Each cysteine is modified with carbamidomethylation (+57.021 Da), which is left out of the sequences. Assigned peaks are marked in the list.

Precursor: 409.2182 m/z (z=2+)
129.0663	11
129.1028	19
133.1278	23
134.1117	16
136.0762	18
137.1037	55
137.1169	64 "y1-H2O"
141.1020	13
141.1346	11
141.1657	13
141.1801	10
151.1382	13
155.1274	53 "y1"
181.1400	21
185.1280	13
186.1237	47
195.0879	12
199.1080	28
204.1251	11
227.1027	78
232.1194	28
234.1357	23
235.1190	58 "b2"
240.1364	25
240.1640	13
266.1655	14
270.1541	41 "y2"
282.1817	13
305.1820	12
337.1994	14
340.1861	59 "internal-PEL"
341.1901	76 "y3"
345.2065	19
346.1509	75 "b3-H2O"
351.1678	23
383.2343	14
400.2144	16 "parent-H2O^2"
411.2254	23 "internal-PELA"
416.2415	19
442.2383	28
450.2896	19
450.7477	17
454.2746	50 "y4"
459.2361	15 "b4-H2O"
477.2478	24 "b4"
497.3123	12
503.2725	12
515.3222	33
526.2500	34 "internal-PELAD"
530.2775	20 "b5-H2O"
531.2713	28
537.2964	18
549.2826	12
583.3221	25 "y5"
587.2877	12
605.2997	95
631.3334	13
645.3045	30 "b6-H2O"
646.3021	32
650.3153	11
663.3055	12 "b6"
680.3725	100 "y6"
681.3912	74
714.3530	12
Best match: HPELADK(+8.01) [0.99]
Modified residues: a heavy SILAC label on K7 | Formula: C29[13C]6H56N8[15N]2O12 | Calculated mass: 816.4221 Da | Explained intensity: 42% | Precursor neutral mass: 816.422 Da

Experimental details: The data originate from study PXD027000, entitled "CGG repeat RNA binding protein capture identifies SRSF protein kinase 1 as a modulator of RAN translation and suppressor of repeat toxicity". The sample was prepared from Homo sapiens. Conditions of this sample: strain: HEK293T; material: cells; extract: FLAG pull-down of PP7-tagged RNA. Digestion of the proteins employed trypsin. Instrument = Orbitrap Fusion; fragmentation = HCD.